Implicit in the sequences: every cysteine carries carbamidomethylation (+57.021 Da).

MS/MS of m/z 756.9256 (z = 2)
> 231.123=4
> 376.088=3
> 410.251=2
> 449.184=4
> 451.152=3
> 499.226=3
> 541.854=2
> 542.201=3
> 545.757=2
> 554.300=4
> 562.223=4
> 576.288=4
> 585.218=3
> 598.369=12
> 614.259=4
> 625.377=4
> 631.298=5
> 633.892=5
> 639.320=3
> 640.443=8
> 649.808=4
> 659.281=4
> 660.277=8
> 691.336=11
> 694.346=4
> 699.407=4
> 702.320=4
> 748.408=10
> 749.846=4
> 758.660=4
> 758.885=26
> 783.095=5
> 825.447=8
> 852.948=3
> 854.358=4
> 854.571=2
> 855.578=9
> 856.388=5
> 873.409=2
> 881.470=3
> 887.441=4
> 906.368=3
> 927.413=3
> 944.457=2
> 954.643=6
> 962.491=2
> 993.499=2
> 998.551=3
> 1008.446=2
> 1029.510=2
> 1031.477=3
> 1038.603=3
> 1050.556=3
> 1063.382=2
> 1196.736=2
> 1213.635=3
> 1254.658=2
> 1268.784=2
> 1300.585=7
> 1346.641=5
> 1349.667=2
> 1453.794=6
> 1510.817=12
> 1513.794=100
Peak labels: [(598.369, "y10^2"), (748.408, "p-17^2"), (640.443, "y6"), (633.892, "y11^2"), (856.388, "b7-17"), (625.377, "y11-17^2"), (699.407, "y12^2"), (659.281, "b6"), (927.413, "b8-17"), (542.201, "b5-18"), (854.571, "y7"), (873.409, "b7"), (944.457, "b8")]
First choice: DMANQVK(hib)APLVLK
Confidence in the match: 90%
Mods: hydroxyisobutyrylation on K7
Precursor mass error: -1.0 ppm
Share of listed intensity explained: 17%
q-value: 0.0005
From protein: Parkinson disease protein 7 homolog (Park7, Q99LX0)
Precursor neutral mass: 1511.837 Da
Residues whose order the peaks leave open: N4-V6, P9-K13

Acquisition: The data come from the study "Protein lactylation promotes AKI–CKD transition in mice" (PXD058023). Sample origin: Mus musculus. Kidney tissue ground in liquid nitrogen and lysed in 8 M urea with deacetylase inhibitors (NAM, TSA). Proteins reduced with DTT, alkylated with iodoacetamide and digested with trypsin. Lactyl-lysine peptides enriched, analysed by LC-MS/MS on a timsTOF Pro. Experimental condition: material: kidney. Digested with trypsin. MS used: timsTOF Pro. The peak lists were processed by MaxQuant, which moves fragments of known charge to their 1+ m/z.